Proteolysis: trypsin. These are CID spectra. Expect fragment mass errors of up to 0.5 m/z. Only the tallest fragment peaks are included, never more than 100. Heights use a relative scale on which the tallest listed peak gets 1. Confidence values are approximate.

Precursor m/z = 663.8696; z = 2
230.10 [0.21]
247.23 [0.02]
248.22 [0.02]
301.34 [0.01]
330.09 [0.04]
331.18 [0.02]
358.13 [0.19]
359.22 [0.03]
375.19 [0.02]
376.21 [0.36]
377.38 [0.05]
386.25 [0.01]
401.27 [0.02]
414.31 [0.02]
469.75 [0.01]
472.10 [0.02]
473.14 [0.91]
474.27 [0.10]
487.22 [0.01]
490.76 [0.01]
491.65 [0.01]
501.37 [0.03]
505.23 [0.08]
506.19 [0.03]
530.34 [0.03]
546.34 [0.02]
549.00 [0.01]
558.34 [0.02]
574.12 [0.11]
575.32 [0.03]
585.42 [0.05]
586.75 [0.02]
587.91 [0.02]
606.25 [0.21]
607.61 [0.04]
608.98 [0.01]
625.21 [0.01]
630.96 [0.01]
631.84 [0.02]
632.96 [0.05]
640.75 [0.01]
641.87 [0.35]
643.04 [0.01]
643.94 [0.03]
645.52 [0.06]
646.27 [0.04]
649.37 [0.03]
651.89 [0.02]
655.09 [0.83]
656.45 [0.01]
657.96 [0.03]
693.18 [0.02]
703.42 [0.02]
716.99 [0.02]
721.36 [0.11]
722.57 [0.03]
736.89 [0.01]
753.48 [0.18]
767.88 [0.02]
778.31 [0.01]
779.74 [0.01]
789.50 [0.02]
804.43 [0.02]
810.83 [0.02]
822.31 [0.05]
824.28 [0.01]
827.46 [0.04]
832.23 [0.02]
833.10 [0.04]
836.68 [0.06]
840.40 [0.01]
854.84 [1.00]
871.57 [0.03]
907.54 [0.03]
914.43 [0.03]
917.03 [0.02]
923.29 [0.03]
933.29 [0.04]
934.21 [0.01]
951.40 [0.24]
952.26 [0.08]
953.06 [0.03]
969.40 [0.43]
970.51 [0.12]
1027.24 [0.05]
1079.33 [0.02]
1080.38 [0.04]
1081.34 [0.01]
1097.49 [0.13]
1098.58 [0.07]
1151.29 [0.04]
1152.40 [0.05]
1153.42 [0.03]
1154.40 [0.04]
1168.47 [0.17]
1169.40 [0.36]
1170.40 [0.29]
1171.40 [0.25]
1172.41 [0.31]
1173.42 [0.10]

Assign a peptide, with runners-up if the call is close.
{"(tmt)-QDTFTEK(tmt)": "99%"}

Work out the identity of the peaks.
376.21  y1
505.23  y2
606.25  y3
753.48  y4
969.40  y6
358.13  b1
473.14  b2
574.12  b3
721.36  b4
822.31  b5
951.40  b6
933.29  b6-H2O
330.09  a1
655.09  precursor-H2O++
377.38  y1 iso1
474.27  b2 iso1
506.19  y2 iso1
934.21  b6-H2O iso1
952.26  b6 iso1
970.51  y6 iso1

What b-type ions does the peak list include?
b1, b2, b3, b4, b5 and b6.

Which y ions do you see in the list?
y1, y2, y3, y4 and y6.

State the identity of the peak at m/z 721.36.
m/z 721.36 is assigned as b4, that is, the first 4 residues (QDTF), charge 1+.